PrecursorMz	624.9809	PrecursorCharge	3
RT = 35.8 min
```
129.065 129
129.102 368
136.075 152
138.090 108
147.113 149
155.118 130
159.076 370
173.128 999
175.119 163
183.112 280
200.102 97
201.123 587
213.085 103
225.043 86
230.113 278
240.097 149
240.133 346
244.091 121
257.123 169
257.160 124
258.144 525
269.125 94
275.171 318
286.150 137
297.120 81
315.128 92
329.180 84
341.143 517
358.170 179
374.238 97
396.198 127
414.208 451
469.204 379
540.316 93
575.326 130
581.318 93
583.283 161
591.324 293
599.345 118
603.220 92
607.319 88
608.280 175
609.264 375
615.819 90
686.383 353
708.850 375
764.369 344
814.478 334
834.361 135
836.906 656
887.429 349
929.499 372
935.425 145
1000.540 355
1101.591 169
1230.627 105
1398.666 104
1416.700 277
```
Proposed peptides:
#1 VTGAQGEETADKSGPAVQK (0.99)
Theoretical neutral mass: 1871.9225 Da
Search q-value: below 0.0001
Source protein: tRNA pseudouridine synthase 1 (PUS1, Q12211)
Residues: 466-484
Neutral mass: 1871.921 Da
Ion assignments:
y1: 147.113
y2: 275.171
y2^2+: 138.090
y3: 374.238
y6: 599.345
y7: 686.383
y8: 814.478
y9: 929.499
y10: 1000.540
y11: 1101.591
y12: 1230.627
y12^2+: 615.819
y14: 1416.700
y14^2+: 708.850
y17^2+: 836.906
y18^2+: 887.429
b2: 201.123
b3: 258.144
b4: 329.180
y1-H2O: 129.102
y2-H2O: 257.160
y14-H2O: 1398.666
y15-NH3^2+: 764.369
b2-H2O: 183.112
b3-H2O: 240.133
a2: 173.128
internal GA: 129.065
internal TG: 159.076
internal AQ: 200.102
internal TGA: 230.113
internal GAQ: 257.123
internal QGE-H2O: 297.120
internal QGE: 315.128
internal TGAQ: 358.170

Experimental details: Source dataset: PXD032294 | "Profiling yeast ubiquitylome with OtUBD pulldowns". The sample comes from Saccharomyces cerevisiae. The sample: material: whole cell lysate, affinity pulldown eluate; medium: YPD; time: mid-exponential phase. The digest was prepared with trypsin. Data acquired on Q Exactive.